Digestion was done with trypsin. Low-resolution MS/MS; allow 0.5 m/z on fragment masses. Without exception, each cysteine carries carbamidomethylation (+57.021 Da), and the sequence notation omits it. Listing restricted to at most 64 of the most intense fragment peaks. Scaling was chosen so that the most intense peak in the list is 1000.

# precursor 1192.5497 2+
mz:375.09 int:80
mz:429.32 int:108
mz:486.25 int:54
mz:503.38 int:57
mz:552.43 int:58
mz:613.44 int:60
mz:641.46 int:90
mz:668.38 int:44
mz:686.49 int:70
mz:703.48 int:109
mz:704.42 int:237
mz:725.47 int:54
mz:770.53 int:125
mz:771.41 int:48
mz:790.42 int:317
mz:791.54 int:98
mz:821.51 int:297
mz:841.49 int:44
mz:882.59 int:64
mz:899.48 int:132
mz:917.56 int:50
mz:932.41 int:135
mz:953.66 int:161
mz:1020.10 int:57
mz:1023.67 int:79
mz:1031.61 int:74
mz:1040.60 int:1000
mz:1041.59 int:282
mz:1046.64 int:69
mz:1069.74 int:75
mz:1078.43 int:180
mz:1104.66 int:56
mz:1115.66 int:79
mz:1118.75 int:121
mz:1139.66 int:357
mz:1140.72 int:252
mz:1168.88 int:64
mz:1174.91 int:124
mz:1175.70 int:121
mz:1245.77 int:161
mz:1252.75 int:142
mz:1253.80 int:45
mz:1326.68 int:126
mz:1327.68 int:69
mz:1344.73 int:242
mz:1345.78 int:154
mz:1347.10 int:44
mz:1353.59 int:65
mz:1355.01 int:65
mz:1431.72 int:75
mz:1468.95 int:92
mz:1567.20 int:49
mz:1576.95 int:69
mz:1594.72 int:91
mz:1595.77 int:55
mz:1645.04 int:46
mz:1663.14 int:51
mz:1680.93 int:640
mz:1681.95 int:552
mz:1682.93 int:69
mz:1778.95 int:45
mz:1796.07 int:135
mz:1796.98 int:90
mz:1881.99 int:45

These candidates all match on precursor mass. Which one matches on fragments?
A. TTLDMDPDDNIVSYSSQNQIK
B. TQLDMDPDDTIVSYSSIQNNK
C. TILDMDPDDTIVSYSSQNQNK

B, TQLDMDPDDTIVSYSSIQNNK. Matched fragment ions of the b and y series: 1 for A, 20 for B and 2 for C.

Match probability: 99%
Marked peaks:
503.38: y4
703.48: y6 +SI
790.42: y7 +S
953.66: y8 +Y
1040.60: y9 +S
1139.66: y10 +V
1252.75: y11 +I
1468.95: y13 +DT
1680.93: y15 +PD
1796.07: y16 +D
1078.43: y19++ +LDM
704.42: b6
1031.61: b9 +PDD
1245.77: b11 +TI
1344.73: b12 +V
1431.72: b13 +S
1594.72: b14 +Y
1881.99: b17 +SSI
486.25: y4-NH3
1023.67: y9-NH3
1778.95: y16-NH3
899.48: b8-NH3
1115.66: b10-NH3
1326.68: b12-H2O
1104.66: a10
791.54: y7 13C
1041.59: y9 13C
1140.72: y10 13C
1253.80: y11 13C
1345.78: b12 13C
1595.77: b14 13C
1681.95: y15 13C
1796.98: y16 13C